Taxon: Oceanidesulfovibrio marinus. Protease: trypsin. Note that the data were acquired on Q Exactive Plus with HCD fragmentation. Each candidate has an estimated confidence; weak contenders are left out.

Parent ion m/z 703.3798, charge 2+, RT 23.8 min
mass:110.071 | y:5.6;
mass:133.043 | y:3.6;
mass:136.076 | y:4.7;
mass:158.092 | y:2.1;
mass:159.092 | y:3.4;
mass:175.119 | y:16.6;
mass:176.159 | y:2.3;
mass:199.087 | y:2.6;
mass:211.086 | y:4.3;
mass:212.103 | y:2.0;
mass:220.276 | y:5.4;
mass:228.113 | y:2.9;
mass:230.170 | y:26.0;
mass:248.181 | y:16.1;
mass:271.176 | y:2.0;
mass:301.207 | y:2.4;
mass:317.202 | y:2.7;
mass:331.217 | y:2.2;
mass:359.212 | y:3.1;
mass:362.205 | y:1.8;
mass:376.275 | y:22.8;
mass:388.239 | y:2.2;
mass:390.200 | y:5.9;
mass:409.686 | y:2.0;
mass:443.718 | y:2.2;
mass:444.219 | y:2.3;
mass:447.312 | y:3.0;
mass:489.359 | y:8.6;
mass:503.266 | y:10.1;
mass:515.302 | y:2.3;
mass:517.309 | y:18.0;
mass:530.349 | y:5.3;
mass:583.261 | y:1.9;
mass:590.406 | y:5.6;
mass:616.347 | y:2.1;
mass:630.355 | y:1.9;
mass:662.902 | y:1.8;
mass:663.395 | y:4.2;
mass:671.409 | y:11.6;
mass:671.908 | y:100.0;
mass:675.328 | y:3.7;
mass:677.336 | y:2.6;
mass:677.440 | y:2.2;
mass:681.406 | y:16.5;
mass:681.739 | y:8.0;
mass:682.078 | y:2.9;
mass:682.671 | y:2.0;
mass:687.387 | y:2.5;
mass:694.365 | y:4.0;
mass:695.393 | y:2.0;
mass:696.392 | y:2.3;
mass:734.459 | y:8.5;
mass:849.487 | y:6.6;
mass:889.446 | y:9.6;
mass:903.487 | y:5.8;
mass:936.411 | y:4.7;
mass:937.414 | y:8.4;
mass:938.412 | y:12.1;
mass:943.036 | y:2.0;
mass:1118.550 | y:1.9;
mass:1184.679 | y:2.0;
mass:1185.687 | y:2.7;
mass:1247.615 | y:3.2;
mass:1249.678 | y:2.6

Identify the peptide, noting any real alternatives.
  [TMT6plex]-SADLASDTGALR [0.99]

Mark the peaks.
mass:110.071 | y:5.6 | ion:n/a;
mass:133.043 | y:3.6 | ion:n/a;
mass:136.076 | y:4.7 | ion:n/a;
mass:158.092 | y:2.1 | ion:y_1-NH3;
mass:159.092 | y:3.4 | ion:n/a;
mass:175.119 | y:16.6 | ion:y_1;
mass:176.159 | y:2.3 | ion:n/a;
mass:199.087 | y:2.6 | ion:n/a;
mass:211.086 | y:4.3 | ion:n/a;
mass:212.103 | y:2.0 | ion:n/a;
mass:220.276 | y:5.4 | ion:n/a;
mass:228.113 | y:2.9 | ion:n/a;
mass:230.170 | y:26.0 | ion:intact tag;
mass:248.181 | y:16.1 | ion:n/a;
mass:271.176 | y:2.0 | ion:y_2-NH3;
mass:301.207 | y:2.4 | ion:n/a;
mass:317.202 | y:2.7 | ion:b_1;
mass:331.217 | y:2.2 | ion:n/a;
mass:359.212 | y:3.1 | ion:n/a;
mass:362.205 | y:1.8 | ion:n/a;
mass:376.275 | y:22.8 | ion:n/a;
mass:388.239 | y:2.2 | ion:b_2;
mass:390.200 | y:5.9 | ion:n/a;
mass:409.686 | y:2.0 | ion:n/a;
mass:443.718 | y:2.2 | ion:n/a;
mass:444.219 | y:2.3 | ion:n/a;
mass:447.312 | y:3.0 | ion:n/a;
mass:489.359 | y:8.6 | ion:n/a;
mass:503.266 | y:10.1 | ion:b_3;
mass:515.302 | y:2.3 | ion:n/a;
mass:517.309 | y:18.0 | ion:y_5;
mass:530.349 | y:5.3 | ion:n/a;
mass:583.261 | y:1.9 | ion:n/a;
mass:590.406 | y:5.6 | ion:n/a;
mass:616.347 | y:2.1 | ion:b_4;
mass:630.355 | y:1.9 | ion:n/a;
mass:662.902 | y:1.8 | ion:n/a;
mass:663.395 | y:4.2 | ion:n/a;
mass:671.409 | y:11.6 | ion:n/a;
mass:671.908 | y:100.0 | ion:n/a;
mass:675.328 | y:3.7 | ion:n/a;
mass:677.336 | y:2.6 | ion:n/a;
mass:677.440 | y:2.2 | ion:n/a;
mass:681.406 | y:16.5 | ion:n/a;
mass:681.739 | y:8.0 | ion:n/a;
mass:682.078 | y:2.9 | ion:n/a;
mass:682.671 | y:2.0 | ion:n/a;
mass:687.387 | y:2.5 | ion:b_5;
mass:694.365 | y:4.0 | ion:precursor-H2O++;
mass:695.393 | y:2.0 | ion:n/a;
mass:696.392 | y:2.3 | ion:n/a;
mass:734.459 | y:8.5 | ion:n/a;
mass:849.487 | y:6.6 | ion:n/a;
mass:889.446 | y:9.6 | ion:b_7;
mass:903.487 | y:5.8 | ion:y_9;
mass:936.411 | y:4.7 | ion:n/a;
mass:937.414 | y:8.4 | ion:n/a;
mass:938.412 | y:12.1 | ion:n/a;
mass:943.036 | y:2.0 | ion:n/a;
mass:1118.550 | y:1.9 | ion:b_10;
mass:1184.679 | y:2.0 | ion:n/a;
mass:1185.687 | y:2.7 | ion:n/a;
mass:1247.615 | y:3.2 | ion:n/a;
mass:1249.678 | y:2.6 | ion:n/a

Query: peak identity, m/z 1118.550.
m/z 1118.550 is identified as b_10, representing the first 10 residues (SADLASDTGA), charge 1+.